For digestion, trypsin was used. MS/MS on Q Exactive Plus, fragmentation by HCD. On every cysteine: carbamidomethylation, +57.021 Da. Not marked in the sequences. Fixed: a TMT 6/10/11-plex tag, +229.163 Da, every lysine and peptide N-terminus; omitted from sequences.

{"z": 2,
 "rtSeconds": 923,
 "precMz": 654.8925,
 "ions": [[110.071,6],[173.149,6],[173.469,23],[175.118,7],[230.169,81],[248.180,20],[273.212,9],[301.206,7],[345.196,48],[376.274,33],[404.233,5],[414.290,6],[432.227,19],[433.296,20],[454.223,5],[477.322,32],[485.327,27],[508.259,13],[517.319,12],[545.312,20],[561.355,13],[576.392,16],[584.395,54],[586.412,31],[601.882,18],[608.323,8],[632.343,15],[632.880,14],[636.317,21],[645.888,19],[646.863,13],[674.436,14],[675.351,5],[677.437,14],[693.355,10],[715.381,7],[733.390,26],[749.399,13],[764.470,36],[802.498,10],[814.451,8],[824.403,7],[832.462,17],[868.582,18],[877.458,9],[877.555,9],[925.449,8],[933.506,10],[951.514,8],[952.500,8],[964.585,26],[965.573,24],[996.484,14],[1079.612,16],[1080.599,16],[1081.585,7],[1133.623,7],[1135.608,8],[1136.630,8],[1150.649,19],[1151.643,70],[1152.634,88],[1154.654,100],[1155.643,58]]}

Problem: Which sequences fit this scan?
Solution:
1) DSLSTVTK (99%)

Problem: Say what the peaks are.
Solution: 230.17: tag ion, 345.20: b1, 764.47: y5, 376.27: y1, 477.32: y2, 733.39: b5, 964.59: y7, 545.31: b3, 645.89: precursor-H2O++, 432.23: b2, 832.46: b6, 576.39: y3, 632.34: b4, 677.44: y4, 517.32: a3, 933.51: b7, 877.56: y6, 814.45: b6-H2O, 715.38: b5-H2O, 404.23: a2

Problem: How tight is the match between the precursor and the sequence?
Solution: The error is +0.2 ppm, given a calculated m/z of 654.8924.

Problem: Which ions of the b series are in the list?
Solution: b1, b2, b3, b4, b5, b6 and b7.

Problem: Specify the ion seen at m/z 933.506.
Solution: The peak at m/z 933.506 is the ion b7, which here means the first 7 residues (DSLSTVT), charge 1+.